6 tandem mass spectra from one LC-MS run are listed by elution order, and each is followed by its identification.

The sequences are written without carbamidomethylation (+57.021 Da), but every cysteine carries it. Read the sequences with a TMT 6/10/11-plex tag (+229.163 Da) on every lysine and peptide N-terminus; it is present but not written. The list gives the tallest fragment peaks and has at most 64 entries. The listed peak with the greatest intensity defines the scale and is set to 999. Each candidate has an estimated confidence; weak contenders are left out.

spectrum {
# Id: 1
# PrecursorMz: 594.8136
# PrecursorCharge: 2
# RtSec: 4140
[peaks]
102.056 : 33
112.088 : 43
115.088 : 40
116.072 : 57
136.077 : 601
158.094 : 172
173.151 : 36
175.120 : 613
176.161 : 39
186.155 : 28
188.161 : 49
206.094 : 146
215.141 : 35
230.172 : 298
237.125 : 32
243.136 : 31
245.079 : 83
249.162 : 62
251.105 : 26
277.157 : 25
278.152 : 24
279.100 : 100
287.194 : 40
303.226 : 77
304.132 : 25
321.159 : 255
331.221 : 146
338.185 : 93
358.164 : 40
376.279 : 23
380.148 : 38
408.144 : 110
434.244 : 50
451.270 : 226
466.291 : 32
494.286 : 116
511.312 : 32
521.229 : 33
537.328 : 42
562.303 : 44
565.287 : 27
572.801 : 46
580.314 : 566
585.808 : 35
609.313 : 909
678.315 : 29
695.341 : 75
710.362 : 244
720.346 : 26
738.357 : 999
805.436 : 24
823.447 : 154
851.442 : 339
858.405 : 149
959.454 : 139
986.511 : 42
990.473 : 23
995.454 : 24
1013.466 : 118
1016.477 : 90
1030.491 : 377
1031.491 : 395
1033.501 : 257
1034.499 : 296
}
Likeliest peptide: TYDELYR (prob. 99%)
Precursor mass error: +8.5 ppm
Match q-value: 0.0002
Protein match: Diguanylate cyclase (Dhaf_3290, B8G2F8)
Order not fixed by the main ion series: none
Fragment assignments: y1 = 175.120, y2 = 338.185, y3 = 451.270, y4 = 580.314, y5 = 695.341, y6 = 858.405, b1 = 331.221, b2 = 494.286, b3 = 609.313, b4 = 738.357, b5 = 851.442, y1-17 = 158.094, y2-17 = 321.159, y3-17 = 434.244, y4-18 = 562.303, y5-17 = 678.315, b4-18 = 720.346, a1 = 303.226, a2 = 466.291, a4 = 710.362, a5 = 823.447, parent-18^2 = 585.808, internal EL-28 = 215.141, internal EL = 243.136, internal DE = 245.079, internal LY-28 = 249.162, internal YD-28 = 251.105, internal LY = 277.157, internal YD = 279.100, internal DEL = 358.164, internal YDE = 408.144, internal YDEL = 521.229, immonium E = 102.056, immonium R-17 = 112.088, immonium Y = 136.077, cleaved tag = 230.172

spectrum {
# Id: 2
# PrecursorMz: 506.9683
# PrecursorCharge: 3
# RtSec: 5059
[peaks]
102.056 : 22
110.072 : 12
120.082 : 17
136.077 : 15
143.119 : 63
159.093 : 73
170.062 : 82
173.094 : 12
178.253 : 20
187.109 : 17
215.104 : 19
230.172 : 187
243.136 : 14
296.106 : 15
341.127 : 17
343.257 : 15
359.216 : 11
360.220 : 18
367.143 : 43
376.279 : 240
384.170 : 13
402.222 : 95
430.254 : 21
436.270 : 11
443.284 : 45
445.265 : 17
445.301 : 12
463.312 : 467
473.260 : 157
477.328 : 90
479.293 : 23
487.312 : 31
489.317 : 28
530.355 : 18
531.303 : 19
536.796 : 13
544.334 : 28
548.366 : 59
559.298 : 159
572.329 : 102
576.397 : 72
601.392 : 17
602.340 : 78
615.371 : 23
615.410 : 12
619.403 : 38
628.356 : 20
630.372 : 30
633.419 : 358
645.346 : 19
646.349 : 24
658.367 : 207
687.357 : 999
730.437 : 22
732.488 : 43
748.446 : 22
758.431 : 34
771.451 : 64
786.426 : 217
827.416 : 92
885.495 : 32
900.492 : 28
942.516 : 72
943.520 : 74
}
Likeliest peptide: AEEVIEAATK (prob. 99%)
Precursor mass error: +8.2 ppm
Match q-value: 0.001
Protein match: Nitrogen regulatory protein P-II (Dhaf_1144, B8G0Y8)
Order not fixed by the main ion series: A1-E2
Fragment assignments: y1 = 376.279, y2 = 477.328, y3 = 548.366, y4 = 619.403, y5 = 748.446, b2 = 430.254, b3 = 559.298, b4 = 658.367, b5 = 771.451, b6 = 900.492, y3-18 = 530.355, y4-18 = 601.392, y5-18 = 730.437, a3 = 531.303, a4 = 630.372, immonium E = 102.056, cleaved tag = 230.172

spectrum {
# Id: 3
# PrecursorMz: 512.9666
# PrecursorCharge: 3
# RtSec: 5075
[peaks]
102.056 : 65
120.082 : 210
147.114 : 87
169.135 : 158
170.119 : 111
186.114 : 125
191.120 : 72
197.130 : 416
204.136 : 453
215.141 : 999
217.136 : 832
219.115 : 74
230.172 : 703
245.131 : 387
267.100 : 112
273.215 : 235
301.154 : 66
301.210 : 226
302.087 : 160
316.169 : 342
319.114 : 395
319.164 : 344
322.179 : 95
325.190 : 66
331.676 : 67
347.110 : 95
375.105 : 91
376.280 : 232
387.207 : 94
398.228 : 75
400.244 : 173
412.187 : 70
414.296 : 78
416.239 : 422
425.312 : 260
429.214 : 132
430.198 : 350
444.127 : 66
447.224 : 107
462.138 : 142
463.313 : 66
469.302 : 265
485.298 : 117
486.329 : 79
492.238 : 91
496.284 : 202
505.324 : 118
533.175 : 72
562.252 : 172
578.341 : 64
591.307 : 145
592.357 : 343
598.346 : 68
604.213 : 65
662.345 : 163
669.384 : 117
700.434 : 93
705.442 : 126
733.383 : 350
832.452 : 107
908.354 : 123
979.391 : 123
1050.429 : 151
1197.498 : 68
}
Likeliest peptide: DM(ox)VAAVLSEK (prob. 90%)
Precursor mass error: +9.4 ppm
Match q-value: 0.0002
Protein match: UDP-N-acetylmuramoyl-tripeptide--D-alanyl-D-alanine ligase (murF, B8FT60)
Order not fixed by the main ion series: D1-M2
Fragment assignments: y1 = 376.280, y2 = 505.324, y3 = 592.357, y4 = 705.442, b2 = 492.238, b3 = 591.307, b4 = 662.345, b5 = 733.383, b6 = 832.452, b4-64 = 598.346, b5-64 = 669.384, immonium E = 102.056, cleaved tag = 230.172

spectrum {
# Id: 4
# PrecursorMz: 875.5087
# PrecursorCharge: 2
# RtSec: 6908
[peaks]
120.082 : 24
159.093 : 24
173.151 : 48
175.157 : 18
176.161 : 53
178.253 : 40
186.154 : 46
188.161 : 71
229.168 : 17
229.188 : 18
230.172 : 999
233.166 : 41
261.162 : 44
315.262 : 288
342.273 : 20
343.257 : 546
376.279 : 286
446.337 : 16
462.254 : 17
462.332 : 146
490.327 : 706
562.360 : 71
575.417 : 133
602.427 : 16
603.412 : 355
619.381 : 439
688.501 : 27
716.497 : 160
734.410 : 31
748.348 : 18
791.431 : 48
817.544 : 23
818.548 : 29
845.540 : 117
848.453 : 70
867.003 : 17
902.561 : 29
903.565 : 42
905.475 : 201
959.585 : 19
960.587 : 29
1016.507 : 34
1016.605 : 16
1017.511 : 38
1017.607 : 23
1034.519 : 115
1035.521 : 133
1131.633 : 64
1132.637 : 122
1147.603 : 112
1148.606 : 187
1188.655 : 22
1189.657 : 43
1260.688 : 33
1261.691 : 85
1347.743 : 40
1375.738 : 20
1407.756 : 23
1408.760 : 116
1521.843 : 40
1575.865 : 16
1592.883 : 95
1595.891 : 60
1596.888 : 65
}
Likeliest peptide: LFILEGGGDGWK (prob. 99%)
Precursor mass error: +9.2 ppm
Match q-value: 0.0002
Protein match: Rhodanese domain protein (Dhaf_3866, B8FS94)
Order not fixed by the main ion series: none
Fragment assignments: y1 = 376.279, y2 = 562.360, y3 = 619.381, y4 = 734.410, y5 = 791.431, y6 = 848.453, y7 = 905.475, y8 = 1034.519, y9 = 1147.603, y10 = 1260.688, y11 = 1407.756, b1 = 343.257, b2 = 490.327, b3 = 603.412, b4 = 716.497, b5 = 845.540, b6 = 902.561, b7 = 959.585, b8 = 1016.605, b9 = 1131.633, b10 = 1188.655, y8-18 = 1016.507, a1 = 315.262, a2 = 462.332, a3 = 575.417, a4 = 688.501, a5 = 817.544, internal FI-28 = 233.166, internal FI = 261.162, immonium F = 120.082, immonium W = 159.093, cleaved tag = 230.172, y8-18 iso1 = 1017.511, y8 iso1 = 1035.521

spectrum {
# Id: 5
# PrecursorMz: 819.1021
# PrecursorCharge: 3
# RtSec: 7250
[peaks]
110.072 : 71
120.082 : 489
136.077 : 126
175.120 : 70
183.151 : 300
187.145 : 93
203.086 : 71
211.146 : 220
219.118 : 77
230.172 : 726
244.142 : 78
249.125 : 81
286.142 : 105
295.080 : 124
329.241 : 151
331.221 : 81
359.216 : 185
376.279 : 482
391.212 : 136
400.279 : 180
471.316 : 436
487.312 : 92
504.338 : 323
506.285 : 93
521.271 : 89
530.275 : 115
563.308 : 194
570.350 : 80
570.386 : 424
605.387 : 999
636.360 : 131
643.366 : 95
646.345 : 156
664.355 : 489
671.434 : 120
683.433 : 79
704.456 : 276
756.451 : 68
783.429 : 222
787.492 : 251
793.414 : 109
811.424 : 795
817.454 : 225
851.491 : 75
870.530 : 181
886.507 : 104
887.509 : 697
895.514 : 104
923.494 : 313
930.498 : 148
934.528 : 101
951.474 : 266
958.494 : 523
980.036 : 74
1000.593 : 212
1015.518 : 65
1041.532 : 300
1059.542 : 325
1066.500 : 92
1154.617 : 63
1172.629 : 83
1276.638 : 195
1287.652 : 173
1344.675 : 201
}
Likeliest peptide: EFGTFFTLDGLM(ox)M(ox)VTQK (prob. 99%)
Precursor mass error: +10.8 ppm
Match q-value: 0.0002
Protein match: Polyamine aminopropyltransferase (speE, B8FZG7)
Order not fixed by the main ion series: L11-M12
Fragment assignments: y1 = 376.279, y2 = 504.338, y3 = 605.387, y4 = 704.456, y5 = 851.491, b1 = 359.216, b2 = 506.285, b3 = 563.308, b4 = 664.355, b5 = 811.424, b6 = 958.494, b7 = 1059.542, b8 = 1172.629, b9 = 1287.652, b10 = 1344.675, y2-17 = 487.312, y5-64 = 787.492, y6-64 = 934.528, b4-18 = 646.345, b5-18 = 793.414, b7-18 = 1041.532, b8-18 = 1154.617, a1 = 331.221, a4 = 636.360, a5 = 783.429, a6 = 930.498, internal TF = 249.125, internal LDG = 286.142, internal M(ox)M(ox) = 295.080, immonium F = 120.082, cleaved tag = 230.172

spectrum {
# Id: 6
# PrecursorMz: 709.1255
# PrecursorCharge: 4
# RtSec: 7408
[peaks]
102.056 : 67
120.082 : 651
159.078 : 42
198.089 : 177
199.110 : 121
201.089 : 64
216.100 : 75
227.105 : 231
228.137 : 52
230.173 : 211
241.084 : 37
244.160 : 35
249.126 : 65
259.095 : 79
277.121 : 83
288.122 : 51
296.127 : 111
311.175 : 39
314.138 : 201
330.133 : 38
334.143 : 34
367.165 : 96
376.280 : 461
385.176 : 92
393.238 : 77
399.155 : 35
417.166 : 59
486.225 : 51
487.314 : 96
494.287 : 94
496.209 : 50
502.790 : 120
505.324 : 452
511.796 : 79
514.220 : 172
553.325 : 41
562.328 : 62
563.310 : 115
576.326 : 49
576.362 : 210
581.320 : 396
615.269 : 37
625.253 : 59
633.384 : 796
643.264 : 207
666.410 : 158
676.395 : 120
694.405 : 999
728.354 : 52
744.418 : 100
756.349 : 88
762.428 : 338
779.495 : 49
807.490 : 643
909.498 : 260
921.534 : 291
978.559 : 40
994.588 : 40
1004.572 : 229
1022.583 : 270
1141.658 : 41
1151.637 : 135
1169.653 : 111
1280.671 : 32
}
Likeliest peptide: YTSLINTFPESAEELFEGAEK (prob. 99%)
Precursor mass error: +9.0 ppm
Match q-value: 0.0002
Protein match: Pyruvate:ferredoxin oxidoreductase (Dhaf_0054, B8FY18)
Order not fixed by the main ion series: P9-A12
Fragment assignments: y1 = 376.280, y2 = 505.324, y3 = 576.362, y4 = 633.384, y5 = 762.428, y6 = 909.498, y7^2 = 511.796, y8 = 1151.637, y9 = 1280.671, b1 = 393.238, b2 = 494.287, b3 = 581.320, b4 = 694.405, b5 = 807.490, b6 = 921.534, b7 = 1022.583, b8 = 1169.653, y2-18 = 487.314, y2-18^2 = 244.160, y5-18 = 744.418, y7-18^2 = 502.790, b3-18 = 563.310, b4-18 = 676.395, b7-18 = 1004.572, a3 = 553.325, a4 = 666.410, a5 = 779.495, a7 = 994.588, a8 = 1141.658, internal SA = 159.078, internal NT-18 = 198.089, internal PE-28 = 199.110, internal AE = 201.089, internal NT = 216.100, internal PE = 227.105, internal IN = 228.137, internal EE-18 = 241.084, internal TF = 249.126, internal EE = 259.095, internal FE = 277.121, internal ESA = 288.122, internal PES-18 = 296.127, internal PES = 314.138, internal AEE = 330.133, internal FEG = 334.143, internal PESA = 385.176, internal ESAE = 417.166, internal PESAE = 514.220, internal PESAEE = 643.264, immonium E = 102.056, immonium F = 120.082, cleaved tag = 230.173

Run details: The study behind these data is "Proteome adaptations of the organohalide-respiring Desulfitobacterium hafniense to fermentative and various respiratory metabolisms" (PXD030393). The sample was obtained from Desulfitobacterium hafniense DCB-2. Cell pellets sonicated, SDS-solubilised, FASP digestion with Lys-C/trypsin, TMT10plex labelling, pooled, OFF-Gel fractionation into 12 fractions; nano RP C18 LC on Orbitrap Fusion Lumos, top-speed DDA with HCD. Experimental condition: strain: DCB-2; material: cells; extract: OFF-Gel peptide fraction; fraction: 01. Proteins were digested with trypsin. MS2 spectra: HCD, acquired on Orbitrap Fusion Lumos.